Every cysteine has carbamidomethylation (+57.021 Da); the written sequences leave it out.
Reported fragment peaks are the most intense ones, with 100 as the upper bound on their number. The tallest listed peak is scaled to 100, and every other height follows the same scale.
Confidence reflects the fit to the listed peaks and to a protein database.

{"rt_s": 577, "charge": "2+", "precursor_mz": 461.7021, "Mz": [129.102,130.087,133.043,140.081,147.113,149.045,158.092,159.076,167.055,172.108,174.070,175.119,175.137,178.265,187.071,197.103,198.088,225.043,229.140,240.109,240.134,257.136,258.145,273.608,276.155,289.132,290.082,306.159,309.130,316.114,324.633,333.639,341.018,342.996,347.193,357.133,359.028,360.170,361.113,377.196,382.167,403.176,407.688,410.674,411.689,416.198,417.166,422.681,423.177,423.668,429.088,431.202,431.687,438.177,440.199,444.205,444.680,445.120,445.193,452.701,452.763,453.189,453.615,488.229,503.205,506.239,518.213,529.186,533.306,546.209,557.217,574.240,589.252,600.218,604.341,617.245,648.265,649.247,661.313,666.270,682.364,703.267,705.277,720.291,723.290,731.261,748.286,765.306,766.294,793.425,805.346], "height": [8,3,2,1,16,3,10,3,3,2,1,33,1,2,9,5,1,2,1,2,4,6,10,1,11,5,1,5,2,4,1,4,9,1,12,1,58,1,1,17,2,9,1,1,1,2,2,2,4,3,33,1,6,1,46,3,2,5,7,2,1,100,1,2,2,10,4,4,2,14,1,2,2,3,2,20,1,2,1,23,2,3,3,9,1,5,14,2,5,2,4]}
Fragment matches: 175.119: y1, 306.159: y2, 377.196: y3, 506.239: y4, 666.270: y5, 333.639: y5^2+, 411.689: y6^2+, 257.136: b2, 417.166: b3, 546.209: b4, 273.608: b4^2+, 617.245: b5, 309.130: b5^2+, 748.286: b6, 158.092: y1-NH3, 289.132: y2-NH3, 360.170: y3-NH3, 488.229: y4-H2O, 648.265: y5-H2O, 649.247: y5-NH3, 324.633: y5-H2O^2+, 805.346: y6-NH3, 403.176: y6-NH3^2+, 240.109: b2-NH3, 529.186: b4-NH3, 600.218: b5-NH3, 731.261: b6-NH3, 229.140: a2, 518.213: a4, 589.252: a5, 720.291: a6, 452.701: precursor-H2O^2+, 453.189: precursor-NH3^2+, 290.082: int(CE), 133.043: immonium C(cam)
Best hit: [Carbamyl]-GRCEAMR
Certainty: fairly confident, 85%
Also possible: something else, doubtful, 15%
Mods: carbamylation on the N-terminus | Molecular formula: C33H59N15O12S2 | Monoisotopic mass: 921.3909 Da | Error: -1.4 ppm | Bonds covered: 6 of 6 | Observed mass: 921.390 Da

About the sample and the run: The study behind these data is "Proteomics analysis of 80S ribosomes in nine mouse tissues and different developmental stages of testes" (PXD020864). Sample: Mus musculus. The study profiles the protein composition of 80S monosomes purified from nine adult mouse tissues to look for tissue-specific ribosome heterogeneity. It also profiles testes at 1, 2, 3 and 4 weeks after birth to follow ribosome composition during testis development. Conditions of this sample: material: liver; time: adult; extract: 80S ribosome (monosome) proteins. Digestion enzyme: trypsin. Spectra from Orbitrap Fusion Lumos, fragmentation method HCD.